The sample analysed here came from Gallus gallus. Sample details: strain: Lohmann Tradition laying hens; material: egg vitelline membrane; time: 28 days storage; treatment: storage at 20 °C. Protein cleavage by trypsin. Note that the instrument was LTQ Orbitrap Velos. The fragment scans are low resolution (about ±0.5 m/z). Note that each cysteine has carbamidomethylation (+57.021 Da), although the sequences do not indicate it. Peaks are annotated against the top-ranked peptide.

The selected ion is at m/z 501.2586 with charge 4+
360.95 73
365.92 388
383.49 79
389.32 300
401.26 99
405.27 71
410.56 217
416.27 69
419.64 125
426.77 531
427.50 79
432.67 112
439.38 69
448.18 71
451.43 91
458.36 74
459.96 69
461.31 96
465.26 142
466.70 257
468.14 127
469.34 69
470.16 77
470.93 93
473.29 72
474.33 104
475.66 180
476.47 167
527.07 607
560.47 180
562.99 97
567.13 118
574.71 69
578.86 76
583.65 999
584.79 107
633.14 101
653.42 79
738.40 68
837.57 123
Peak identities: y8++ 426.77 | y10++ +TV 527.07 | y11++ +I 583.65 | y11+++ 389.32 | y12++ +V 633.14 | y13+++ +S 451.43 | b7 837.57 | b7++ 419.64 | b10-H2O++ 567.13
Interpretation: TREYTSVITVPNGGHWGK, probability 90%
Modified residues: none
Molecular formula: C89H136N26O27
Share of listed intensity explained: 46%
Backbone bonds with an ion: 5 of 17
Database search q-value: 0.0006
Neutral mass: 2001.005 Da